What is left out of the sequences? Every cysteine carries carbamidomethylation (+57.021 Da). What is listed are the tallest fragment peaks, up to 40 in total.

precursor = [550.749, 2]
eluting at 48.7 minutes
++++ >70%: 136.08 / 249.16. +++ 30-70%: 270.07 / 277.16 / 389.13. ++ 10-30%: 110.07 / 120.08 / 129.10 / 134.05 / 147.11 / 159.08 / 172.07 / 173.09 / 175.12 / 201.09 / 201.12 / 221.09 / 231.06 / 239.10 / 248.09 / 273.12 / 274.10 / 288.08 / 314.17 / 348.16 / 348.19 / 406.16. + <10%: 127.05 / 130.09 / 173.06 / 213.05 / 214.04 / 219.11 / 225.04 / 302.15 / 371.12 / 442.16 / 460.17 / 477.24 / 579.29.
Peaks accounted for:
- y(1), 134.05
- y(2), 248.09
- y(4), 406.16
- b(2), 277.16
- b(3), 348.19
- b(4), 477.24
- y(2)-NH3, 231.06
- y(3)-NH3, 288.08
- y(4)-NH3, 389.13
- y(5)-NH3, 460.17
- a(2), 249.16
- int(TG), 159.08
- int(GN), 172.07
- int(AT), 173.09
- int(AE), 201.09
- int(FA), 219.11
- int(TGN), 273.12
- int(LAE), 314.17
- int(AEF), 348.16
- imm. F, 120.08
- imm. Y, 136.08
Candidates, best first:
1. YLAEFATGND 99%
Mods: none; Molecular formula: C49H69N11O18; Theoretical neutral mass: 1099.4822 Da; Share of listed intensity explained: 70%; Cleavages seen: 6 of 9; Species: Homo sapiens; Observed mass: 1099.483 Da

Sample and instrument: Sample: Homo sapiens. Fragmentation: HCD.